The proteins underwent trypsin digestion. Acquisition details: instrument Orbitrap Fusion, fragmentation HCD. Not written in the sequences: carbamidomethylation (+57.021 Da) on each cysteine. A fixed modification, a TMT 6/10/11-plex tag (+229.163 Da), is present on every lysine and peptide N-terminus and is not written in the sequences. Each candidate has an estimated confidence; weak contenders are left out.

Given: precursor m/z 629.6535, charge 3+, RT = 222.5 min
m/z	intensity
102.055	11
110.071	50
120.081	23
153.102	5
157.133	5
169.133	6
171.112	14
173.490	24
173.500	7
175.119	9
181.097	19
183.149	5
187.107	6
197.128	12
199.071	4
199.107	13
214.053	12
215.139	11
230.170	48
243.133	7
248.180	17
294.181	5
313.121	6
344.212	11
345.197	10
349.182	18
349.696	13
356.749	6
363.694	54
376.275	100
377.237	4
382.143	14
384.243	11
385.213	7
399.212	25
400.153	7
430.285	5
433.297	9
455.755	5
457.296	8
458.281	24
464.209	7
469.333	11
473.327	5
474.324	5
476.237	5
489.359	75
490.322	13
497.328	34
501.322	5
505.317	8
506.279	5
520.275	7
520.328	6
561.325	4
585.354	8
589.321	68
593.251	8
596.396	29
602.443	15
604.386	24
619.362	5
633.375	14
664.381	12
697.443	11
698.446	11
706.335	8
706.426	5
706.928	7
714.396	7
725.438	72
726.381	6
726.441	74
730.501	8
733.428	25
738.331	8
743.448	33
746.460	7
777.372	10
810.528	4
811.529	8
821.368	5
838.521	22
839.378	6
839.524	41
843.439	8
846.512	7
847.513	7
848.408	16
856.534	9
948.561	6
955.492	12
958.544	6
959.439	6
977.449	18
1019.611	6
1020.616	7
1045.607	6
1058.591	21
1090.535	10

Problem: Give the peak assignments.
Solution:
589.321 b3+
363.694 b4++
110.071 immonium H
230.170 intact tag
399.212 b5++
458.281 b2+
349.182 y3+
977.449 y9+
848.408 y8+
102.055 immonium E
1090.535 y10+
777.372 y7+
345.197 b1+
175.119 y1+
706.335 y6+
593.251 y5+
520.275 b7++
464.209 y4+
726.381 b4+
959.439 y9-H2O+
455.755 b6++
430.285 a2+
561.325 a3+

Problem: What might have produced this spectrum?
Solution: DIMHALEAAIEDSSR
Probability: 0.99